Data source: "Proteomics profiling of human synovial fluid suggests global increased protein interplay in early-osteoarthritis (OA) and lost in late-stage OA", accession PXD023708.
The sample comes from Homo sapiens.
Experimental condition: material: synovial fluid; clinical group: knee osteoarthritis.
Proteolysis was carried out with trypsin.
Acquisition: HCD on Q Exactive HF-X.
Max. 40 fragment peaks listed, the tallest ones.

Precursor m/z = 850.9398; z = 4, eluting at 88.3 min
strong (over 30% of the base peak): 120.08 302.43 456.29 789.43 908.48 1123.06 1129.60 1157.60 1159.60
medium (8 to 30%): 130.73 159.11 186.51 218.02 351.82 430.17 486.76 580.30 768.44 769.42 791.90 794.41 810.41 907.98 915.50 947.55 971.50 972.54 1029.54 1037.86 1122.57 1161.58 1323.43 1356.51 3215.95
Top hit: SVLRPSQFGGQPC[Carbamidomethyl]TAPLVAFQPC[Carbamidomethyl]IPSK[Carbamidomethyl]LC[Carbamidomethyl]K
Estimated probability: 35%
Peak annotations:
imm F	120.08
a2	159.11
internal PC[Carbamidomethyl]TA	430.17
b4	456.29
b9²⁺	486.76
y9²⁺	580.30
b7	768.44
y6	789.43
y13-NH3²⁺	794.41
y21³⁺	810.41
y15²⁺	907.98
y15²⁺ 13C	908.48
b8	915.50
b9	972.54
b10	1029.54
y19²⁺	1122.57
y19²⁺ 13C	1123.06
b11	1157.60
y9	1159.60
b22-NH3²⁺	1161.58